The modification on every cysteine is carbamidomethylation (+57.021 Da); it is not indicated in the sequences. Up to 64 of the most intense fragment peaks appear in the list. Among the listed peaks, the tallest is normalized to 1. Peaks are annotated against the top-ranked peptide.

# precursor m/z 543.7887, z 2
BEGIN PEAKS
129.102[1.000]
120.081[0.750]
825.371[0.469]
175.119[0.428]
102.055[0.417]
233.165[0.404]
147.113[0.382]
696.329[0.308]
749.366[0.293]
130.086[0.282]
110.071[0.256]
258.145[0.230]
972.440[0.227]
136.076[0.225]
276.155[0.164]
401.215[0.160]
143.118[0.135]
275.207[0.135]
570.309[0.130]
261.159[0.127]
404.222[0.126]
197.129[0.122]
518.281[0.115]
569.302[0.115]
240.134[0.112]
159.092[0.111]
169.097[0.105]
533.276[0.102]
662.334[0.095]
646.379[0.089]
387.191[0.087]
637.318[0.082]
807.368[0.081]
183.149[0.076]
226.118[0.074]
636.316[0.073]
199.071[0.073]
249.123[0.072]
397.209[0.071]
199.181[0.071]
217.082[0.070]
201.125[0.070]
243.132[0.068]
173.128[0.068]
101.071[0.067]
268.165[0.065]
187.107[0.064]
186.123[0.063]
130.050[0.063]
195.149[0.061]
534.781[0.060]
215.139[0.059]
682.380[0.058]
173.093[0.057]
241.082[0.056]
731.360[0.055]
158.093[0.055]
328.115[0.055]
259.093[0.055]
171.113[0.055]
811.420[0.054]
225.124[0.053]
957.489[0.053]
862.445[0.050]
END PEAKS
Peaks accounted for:
101.071  imm(Q)
102.055  imm(E)
129.102  y1-H2O
130.086  y1-NH3
147.113  y1
199.071  b2
258.145  y2-H2O
276.155  y2
387.191  y3-H2O
397.209  b7-H2O(2+)
518.281  y4
534.781  precursor-H2O(2+)
646.379  y5
682.380  b6
811.420  b7
Top candidate: (-17.03)-QSLEKLEEK
ID confidence: 99%
Formula: C47H79N11O18; Calculated mass: 1085.5605 Da; Intensity explained: 32%; Backbone bonds with an ion: 6 of 8; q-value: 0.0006; Organism: Homo sapiens; Precursor neutral mass: 1085.563 Da

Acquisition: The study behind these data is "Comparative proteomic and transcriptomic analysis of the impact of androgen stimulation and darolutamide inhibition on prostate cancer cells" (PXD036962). In terms of species, the sample is from Homo sapiens. Androgen-sensitive VCaP prostate cancer cells were stimulated with the synthetic androgen R1881 and treated with the AR antagonist darolutamide, and profiled by label-free proteomics at two time points. The study compares protein responses with transcript responses to androgen stimulation and AR inhibition. Proteins were proteolysed with trypsin. For these measurements the instrument was Q Exactive Plus and fragmentation was done by HCD.